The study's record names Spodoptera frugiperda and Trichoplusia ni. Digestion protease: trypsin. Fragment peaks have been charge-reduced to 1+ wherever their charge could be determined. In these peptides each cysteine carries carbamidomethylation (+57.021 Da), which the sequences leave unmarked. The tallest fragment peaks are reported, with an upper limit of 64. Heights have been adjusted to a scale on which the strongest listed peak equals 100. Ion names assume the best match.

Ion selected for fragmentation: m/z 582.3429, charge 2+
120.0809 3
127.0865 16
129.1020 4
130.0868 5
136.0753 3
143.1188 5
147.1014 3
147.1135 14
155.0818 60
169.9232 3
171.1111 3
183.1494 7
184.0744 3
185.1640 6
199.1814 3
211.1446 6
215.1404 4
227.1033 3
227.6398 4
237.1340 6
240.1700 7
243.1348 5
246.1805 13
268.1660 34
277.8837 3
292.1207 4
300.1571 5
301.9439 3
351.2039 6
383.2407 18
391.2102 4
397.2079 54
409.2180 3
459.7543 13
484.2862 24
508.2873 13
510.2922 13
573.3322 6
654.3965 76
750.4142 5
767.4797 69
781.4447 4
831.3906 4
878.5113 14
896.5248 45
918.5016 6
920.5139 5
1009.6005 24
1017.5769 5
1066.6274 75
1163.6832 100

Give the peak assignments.
y1 +K: 147.1135
y2 +V: 246.1805
y3 +H: 383.2407
y4 +T: 484.2862
y6 +GL: 654.3965
y7 +I: 767.4797
y8 +E: 896.5248
y9 +L: 1009.6005
y10 +G: 1066.6274
b2 +PG: 155.0818
b3 +L: 268.1660
b4 +E: 397.2079
b5 +I: 510.2922
b8 +GLT: 781.4447
b9 +H: 918.5016
b9^2: 459.7543
b10 +V: 1017.5769
y1-H2O: 129.1020
y1-NH3: 130.0868
y8-H2O: 878.5113
a2: 127.0865
a3: 240.1700
precursor-H2O^2: 573.3322
precursor: 1163.6832
int GL-CO: 143.1188
int GL: 171.1111
int LT: 215.1404
int HV: 237.1340
int LE: 243.1348
int GLE: 300.1571
int GLTH: 409.2180

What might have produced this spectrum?
1. PGLEIGLTHVK	99%